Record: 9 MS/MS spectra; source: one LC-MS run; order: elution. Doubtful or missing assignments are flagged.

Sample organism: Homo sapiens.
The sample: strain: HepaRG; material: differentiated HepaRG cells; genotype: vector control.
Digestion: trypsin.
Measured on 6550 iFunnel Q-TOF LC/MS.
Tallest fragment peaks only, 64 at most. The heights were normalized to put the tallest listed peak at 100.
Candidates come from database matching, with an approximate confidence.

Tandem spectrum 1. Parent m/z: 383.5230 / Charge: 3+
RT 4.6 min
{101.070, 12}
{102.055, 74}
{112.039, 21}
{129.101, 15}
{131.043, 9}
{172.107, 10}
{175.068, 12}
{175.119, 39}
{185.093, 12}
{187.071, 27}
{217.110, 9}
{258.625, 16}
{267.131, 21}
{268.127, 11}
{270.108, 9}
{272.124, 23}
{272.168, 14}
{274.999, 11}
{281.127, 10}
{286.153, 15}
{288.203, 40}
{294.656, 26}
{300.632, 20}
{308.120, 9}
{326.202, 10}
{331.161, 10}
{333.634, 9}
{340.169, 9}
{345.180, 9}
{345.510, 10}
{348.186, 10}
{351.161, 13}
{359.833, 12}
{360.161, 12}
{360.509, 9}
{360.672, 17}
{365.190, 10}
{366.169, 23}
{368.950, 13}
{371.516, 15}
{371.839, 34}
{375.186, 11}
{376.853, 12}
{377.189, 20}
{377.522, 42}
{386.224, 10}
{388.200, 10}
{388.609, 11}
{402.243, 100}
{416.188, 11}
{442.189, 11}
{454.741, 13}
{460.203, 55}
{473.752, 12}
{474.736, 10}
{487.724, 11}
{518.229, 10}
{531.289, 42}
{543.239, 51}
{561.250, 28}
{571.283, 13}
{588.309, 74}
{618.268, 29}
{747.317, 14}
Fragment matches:
- 402.243: y3
- 588.309: y5
- 102.055: immonium E
- 460.203: b4
- 543.239: b5-18
- 531.289: y4
- 377.522: p-18^3
- 288.203: y2
- 175.119: y1
- 618.268: b6
- 561.250: b5
- 187.071: internal-GE
- 294.656: y5^2
- 272.124: b5-18^2
- 300.632: b6-18^2
- 747.317: b7
- 571.283: y5-17
- 442.189: b4-18
- 487.724: b9^2
- 331.161: b3
- 281.127: b5^2
- 345.180: y6^2
Top candidate: KDSETGENIR - 99%
Precursor error: +0.2 ppm
Bonds covered: 7 of 9
Organism: Homo sapiens
Stretches of unproven order: K1-S3

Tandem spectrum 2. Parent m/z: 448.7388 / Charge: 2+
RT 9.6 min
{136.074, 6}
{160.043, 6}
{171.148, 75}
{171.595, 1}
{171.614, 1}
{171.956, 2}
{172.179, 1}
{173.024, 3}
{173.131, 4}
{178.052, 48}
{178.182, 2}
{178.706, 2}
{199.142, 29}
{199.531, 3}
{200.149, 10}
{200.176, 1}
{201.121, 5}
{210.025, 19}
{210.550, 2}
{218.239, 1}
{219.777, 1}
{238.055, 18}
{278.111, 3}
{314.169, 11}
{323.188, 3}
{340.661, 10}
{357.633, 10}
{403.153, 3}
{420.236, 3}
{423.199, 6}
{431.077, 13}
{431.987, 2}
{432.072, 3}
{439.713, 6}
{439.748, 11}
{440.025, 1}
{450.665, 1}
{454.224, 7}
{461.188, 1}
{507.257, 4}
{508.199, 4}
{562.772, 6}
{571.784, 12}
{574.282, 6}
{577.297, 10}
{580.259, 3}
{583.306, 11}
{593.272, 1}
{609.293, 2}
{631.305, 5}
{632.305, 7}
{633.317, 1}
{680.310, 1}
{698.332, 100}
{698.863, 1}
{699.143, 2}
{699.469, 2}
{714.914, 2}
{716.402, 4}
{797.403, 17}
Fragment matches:
- 698.332: y6
- 171.148: a2
- 199.142: b2
- 797.403: y7
- 314.169: b3
- 583.306: y5
- 340.661: y6-18^2
- 136.074: immonium Y
- 201.121: y2-17
Top candidate: VVDYTTAK - 90%
Precursor error: -2.3 ppm
Bonds covered: 3 of 7
Organism: Homo sapiens
Stretches of unproven order: Y4-K8

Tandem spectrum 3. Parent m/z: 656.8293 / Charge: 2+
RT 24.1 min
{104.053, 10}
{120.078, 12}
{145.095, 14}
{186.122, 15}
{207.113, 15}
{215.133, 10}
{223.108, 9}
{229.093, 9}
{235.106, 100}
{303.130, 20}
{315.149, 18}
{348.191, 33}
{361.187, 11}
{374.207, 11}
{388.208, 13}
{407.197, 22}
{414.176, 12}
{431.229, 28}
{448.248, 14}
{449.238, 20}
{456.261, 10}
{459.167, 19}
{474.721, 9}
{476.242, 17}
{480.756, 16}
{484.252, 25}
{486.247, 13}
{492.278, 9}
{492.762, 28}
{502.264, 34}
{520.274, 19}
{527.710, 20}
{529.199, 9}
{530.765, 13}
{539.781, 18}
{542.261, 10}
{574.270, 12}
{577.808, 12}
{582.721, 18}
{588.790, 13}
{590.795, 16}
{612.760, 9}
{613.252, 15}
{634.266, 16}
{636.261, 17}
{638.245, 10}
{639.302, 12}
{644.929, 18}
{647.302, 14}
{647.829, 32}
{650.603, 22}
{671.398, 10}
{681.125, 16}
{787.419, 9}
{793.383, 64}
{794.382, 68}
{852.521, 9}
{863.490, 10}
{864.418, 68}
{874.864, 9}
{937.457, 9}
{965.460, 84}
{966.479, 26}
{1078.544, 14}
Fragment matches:
- 235.106: b2
- 965.460: y8
- 864.418: y7
- 793.383: y6
- 502.264: b5-18
- 348.191: b3
- 647.829: p-18^2
- 431.229: b4-18
- 449.238: b4
- 520.274: b5
- 539.781: y9^2
- 207.113: a2
- 1078.544: y9
- 120.078: immonium F
- 492.278: a5
- 474.721: y8-17^2
Top candidate: SFLTAPQTEYR - 90%
Precursor error: -1.4 ppm
Bonds covered: 4 of 10
Organism: Homo sapiens
Stretches of unproven order: S1-F2, P6-R11

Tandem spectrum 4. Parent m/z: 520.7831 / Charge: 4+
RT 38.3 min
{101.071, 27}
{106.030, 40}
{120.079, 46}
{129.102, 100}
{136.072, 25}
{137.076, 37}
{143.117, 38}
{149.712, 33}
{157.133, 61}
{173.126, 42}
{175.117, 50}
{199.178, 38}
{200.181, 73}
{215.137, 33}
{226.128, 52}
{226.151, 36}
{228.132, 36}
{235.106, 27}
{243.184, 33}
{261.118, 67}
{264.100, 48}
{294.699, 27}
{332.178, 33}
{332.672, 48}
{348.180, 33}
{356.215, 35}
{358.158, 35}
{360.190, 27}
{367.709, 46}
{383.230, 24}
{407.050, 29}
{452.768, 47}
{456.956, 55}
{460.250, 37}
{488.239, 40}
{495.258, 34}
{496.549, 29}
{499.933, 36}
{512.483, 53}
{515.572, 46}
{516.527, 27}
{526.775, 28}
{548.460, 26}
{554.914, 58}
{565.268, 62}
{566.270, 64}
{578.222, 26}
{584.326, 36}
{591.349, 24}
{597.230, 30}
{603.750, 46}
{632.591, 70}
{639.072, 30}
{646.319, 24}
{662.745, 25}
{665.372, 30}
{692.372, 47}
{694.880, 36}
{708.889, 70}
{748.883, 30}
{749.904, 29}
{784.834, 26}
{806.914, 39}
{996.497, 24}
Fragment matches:
- 708.889: b12^2
- 565.268: y4
- 175.117: y1
- 332.672: y5^2
- 120.079: immonium F
- 199.178: a2
- 584.326: b5
- 356.215: b3
- 749.904: b13-17^2
- 516.527: p-17^4
- 101.071: immonium Q
- 646.319: y5-18
Top candidate: LLEIDPYLKPYAVDFQR - 90%
Precursor error: -0.4 ppm
Bonds covered: 5 of 16
Organism: Homo sapiens
Stretches of unproven order: L1-E3, I4-D5, P6-A12, D14-Q16

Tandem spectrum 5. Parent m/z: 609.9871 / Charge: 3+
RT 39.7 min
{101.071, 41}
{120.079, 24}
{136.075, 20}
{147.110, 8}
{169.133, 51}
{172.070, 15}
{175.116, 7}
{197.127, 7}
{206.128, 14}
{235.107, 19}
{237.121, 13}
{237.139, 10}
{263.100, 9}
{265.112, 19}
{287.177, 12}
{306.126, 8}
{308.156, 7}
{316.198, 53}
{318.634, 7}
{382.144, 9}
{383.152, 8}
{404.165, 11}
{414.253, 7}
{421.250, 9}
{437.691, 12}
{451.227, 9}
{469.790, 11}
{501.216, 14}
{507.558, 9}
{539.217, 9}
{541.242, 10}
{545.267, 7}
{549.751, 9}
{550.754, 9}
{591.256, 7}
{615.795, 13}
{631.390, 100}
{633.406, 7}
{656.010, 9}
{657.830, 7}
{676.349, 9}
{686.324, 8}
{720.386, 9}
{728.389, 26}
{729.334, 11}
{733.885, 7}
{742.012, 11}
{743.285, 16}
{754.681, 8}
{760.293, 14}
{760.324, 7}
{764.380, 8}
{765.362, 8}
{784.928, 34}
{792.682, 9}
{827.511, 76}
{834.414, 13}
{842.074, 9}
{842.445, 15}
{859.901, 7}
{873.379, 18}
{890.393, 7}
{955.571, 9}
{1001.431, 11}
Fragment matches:
- 631.390: y5
- 827.511: y7
- 316.198: y5^2
- 101.071: immonium Q
- 120.079: immonium F
- 136.075: immonium Y
- 265.112: b2
- 873.379: b8
- 760.293: b7
- 237.121: a2
- 1001.431: b9
- 421.250: y3
- 382.144: internal-YMS
- 955.571: y8
- 175.116: y1
- 414.253: y7^2
Top candidate: TYYMSGGLQPVPIVFR - 90%
Precursor error: +0.3 ppm
Bonds covered: 7 of 15
Organism: Homo sapiens
Stretches of unproven order: T1-Y2, Y3-G7, P10-V11, P12-I13, V14-F15

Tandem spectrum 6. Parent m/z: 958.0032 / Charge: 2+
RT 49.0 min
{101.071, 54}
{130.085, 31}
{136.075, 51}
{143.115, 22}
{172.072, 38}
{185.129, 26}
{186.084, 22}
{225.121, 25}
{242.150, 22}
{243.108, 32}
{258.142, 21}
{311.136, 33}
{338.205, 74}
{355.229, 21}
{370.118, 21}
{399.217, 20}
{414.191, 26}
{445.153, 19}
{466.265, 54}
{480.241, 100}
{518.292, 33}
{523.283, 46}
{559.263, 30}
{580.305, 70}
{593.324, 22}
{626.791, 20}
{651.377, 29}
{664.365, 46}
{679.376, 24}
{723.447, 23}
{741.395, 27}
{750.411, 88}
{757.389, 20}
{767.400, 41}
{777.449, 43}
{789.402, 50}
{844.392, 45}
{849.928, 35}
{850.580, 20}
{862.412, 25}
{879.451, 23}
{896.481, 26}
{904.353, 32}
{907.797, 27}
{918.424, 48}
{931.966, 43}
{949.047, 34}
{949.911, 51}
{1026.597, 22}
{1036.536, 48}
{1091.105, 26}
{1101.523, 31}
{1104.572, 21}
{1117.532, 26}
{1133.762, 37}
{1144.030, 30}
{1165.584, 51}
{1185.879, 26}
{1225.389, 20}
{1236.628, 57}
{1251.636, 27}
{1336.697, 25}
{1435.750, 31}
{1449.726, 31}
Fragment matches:
- 480.241: y4
- 750.411: b8
- 338.205: b3
- 580.305: b6
- 1236.628: y11
- 466.265: b4
- 101.071: immonium Q
- 1165.584: y10
- 789.402: y15^2
- 1036.536: y9
- 664.365: y6
- 523.283: b5
- 777.449: y7
- 243.108: internal-QGG
- 130.085: y1-17
- 1449.726: y14
- 1435.750: b14
- 651.377: a7
- 1251.636: b12
- 185.129: internal-LA
- 225.121: b2
- 862.412: b9-17
- 679.376: b7
- 879.451: b9
- 242.150: internal-IQ
- 593.324: y5
- 186.084: internal-QG
- 258.142: y2-18
- 355.229: internal-LIQ
Top candidate: (pyro)-QLIQGGVAEC(cam)VLALGFEK - 99%
Precursor error: -0.1 ppm
Bonds covered: 12 of 17
Organism: Homo sapiens
Stretches of unproven order: Q1-L2, C10-V11, G15-K18

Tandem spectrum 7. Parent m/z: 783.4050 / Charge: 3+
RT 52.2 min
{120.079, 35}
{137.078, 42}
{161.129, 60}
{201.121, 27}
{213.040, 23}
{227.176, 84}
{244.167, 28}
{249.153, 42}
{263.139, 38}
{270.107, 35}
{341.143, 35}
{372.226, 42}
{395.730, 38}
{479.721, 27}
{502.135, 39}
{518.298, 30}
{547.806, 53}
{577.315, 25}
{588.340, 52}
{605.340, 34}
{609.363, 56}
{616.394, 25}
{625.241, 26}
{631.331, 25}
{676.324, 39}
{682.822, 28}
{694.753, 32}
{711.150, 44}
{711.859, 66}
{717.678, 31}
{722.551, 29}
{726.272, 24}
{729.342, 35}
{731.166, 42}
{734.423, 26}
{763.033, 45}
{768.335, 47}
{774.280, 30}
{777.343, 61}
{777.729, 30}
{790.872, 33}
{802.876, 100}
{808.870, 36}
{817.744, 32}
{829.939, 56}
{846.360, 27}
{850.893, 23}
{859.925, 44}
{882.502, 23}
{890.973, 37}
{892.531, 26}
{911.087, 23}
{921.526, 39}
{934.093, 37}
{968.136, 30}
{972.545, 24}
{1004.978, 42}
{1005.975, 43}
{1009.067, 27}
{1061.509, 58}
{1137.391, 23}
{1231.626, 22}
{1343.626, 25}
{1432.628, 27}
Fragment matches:
- 802.876: y12^2
- 227.176: b2
- 1061.509: y16^2
- 1004.978: y15^2
- 120.079: immonium F
- 729.342: y11^2
- 777.729: p-17^3
- 1343.626: y10
- 850.893: y13-17^2
Top candidate: LLLYQLFNYLNHWNHFGR - 90%
Precursor error: -3.5 ppm
Bonds covered: 5 of 17
Organism: Homo sapiens
Stretches of unproven order: Y4-L6, Y9-R18

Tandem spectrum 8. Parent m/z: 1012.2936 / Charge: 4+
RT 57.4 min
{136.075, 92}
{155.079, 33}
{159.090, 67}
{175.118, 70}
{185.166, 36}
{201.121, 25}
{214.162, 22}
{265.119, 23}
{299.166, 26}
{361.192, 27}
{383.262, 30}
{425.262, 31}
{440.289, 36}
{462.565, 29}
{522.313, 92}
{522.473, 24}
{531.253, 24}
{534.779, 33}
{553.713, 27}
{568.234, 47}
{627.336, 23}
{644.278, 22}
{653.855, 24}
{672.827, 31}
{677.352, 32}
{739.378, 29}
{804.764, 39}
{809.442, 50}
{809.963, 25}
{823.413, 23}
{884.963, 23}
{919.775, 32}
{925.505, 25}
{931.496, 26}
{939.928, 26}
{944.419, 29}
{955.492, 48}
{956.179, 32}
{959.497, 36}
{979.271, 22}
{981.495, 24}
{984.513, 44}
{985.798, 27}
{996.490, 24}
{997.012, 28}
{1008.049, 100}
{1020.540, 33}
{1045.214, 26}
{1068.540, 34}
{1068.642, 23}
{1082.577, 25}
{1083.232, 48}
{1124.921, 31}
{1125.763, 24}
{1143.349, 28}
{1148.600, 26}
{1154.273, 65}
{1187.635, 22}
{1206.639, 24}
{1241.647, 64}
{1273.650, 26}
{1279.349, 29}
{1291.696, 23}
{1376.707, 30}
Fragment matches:
- 1008.049: p-17^4
- 522.313: y4
- 136.075: immonium Y
- 175.118: y1
- 159.090: immonium W
- 1241.647: y22^2
- 440.289: b5
- 185.166: a2
- 1068.540: y8
- 1020.540: y27^3
- 534.779: y8^2
- 425.262: y3
- 1124.921: y31^3
- 383.262: b4
- 1082.577: b12-18
- 981.495: y7
- 1291.696: b26^2
- 1187.635: b13
Top candidate: IVLGGFSQGGALSLYTALTC(cam)PHPLAGIVALSC(cam)WLPLHR - 90%
Precursor error: +0.5 ppm
Bonds covered: 12 of 37
Organism: Homo sapiens
Stretches of unproven order: I1-G4, F6-S7, Q8-A11, L12-S13, L14-T16, A17-G26, I27-L30, C32-L34, L36-H37

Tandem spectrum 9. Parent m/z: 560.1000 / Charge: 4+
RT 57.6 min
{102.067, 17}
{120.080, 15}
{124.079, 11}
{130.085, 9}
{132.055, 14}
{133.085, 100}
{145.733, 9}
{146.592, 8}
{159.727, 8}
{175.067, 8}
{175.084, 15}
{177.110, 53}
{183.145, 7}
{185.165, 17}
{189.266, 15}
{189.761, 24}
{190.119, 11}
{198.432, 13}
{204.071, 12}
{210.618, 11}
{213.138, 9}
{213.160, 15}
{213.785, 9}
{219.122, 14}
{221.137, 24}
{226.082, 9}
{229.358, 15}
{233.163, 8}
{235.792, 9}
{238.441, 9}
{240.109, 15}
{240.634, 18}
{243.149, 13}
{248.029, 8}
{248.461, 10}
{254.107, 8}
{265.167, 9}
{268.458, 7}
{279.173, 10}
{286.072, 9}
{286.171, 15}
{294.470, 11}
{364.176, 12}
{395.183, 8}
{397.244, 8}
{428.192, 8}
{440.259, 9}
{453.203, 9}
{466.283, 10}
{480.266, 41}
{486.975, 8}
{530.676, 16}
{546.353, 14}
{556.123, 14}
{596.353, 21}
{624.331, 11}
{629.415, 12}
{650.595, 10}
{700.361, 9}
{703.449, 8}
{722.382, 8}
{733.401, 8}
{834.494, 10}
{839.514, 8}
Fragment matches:
- 480.266: y4
- 596.353: y11^2
- 240.634: y4^2
- 185.165: a2
- 213.160: b2
- 120.080: immonium F
- 834.494: y8
Top candidate: VLLPLHFLLPIFLAAVPAHR - 60%